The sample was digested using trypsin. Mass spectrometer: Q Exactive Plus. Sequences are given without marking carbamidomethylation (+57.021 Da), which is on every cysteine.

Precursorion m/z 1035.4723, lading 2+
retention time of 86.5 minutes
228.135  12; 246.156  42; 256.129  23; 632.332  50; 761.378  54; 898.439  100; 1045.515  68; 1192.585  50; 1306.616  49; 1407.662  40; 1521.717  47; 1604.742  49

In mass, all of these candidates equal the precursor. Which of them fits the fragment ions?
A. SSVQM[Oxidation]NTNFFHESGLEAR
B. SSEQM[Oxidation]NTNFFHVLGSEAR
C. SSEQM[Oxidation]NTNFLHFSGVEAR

A, namely SSVQM[Oxidation]NTNFFHESGLEAR. Matched ions (b and y): 9 for A, 2 for B and 1 for C.

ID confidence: 99%
Fragment assignments: y2 = 246.156 | y6 = 632.332 | y7 = 761.378 | y8 = 898.439 | y9 = 1045.515 | y10 = 1192.585 | y11 = 1306.616 | y12 = 1407.662 | y13 = 1521.717 | y14-CH4SO = 1604.742 | b3-H2O = 256.129 | int(VQ) = 228.135